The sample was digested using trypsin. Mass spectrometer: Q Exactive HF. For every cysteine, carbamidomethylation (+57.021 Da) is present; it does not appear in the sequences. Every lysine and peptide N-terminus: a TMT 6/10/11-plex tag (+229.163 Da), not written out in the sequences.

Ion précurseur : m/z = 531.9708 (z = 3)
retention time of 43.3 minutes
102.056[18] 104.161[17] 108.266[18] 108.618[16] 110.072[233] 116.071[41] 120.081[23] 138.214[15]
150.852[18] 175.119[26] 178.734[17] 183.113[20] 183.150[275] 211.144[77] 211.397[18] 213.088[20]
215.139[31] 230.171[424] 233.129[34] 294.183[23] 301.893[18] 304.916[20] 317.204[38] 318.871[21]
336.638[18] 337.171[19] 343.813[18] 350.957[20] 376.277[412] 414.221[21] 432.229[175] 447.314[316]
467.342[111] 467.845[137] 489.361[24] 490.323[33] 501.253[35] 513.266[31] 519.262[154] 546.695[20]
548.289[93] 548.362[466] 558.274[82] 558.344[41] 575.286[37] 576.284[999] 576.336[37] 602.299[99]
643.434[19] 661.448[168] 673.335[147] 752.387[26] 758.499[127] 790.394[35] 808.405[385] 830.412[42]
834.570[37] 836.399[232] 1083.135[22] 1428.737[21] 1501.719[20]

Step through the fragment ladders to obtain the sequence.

Precursor: m/z 531.9708; charge: 3+; neutral mass: 1592.891 Da.

Take water plus a proton (19.018) as the start and read the y series from the C-terminus:
y1 376.277: +357.259 = K(+229.16)
y2 447.314: +71.037 = A
y3 548.362: +101.048 = T
y4 661.448: +113.086 = L/I
y5 758.499: +97.051 = P
From the end of the y ladder to the whole peptide (MH+): 835.40 = unidentified residues

b series, reading in from the N-terminus, initial value a proton (1.007):
b1 317.204: +316.197 = S with the terminal +229.16
b2 432.229: +115.025 = D
b3 519.262: +87.033 = S
b4 576.284: +57.022 = G
b5 673.335: +97.051 = P
b6 836.399: +163.064 = Y

matched_peptide = SDSGPYPLTAK; calculated_mass = 1592.882 Da. Note that the steps do not separate L from I.

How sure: 99%
Peak identities: b4 (576.284), y3 (548.362), cleaved tag (230.171), y1 (376.277), a6 (808.405), y2 (447.314), int PL-28 (183.150), b6 (836.399), b2 (432.229), y4 (661.448), b3 (519.262), b5 (673.335), y5 (758.499), a4 (548.289), b4-18 (558.274), int PL (211.144), b1 (317.204), b3-18 (501.253), int LT (215.139), b2-18 (414.221), y4-18 (643.434)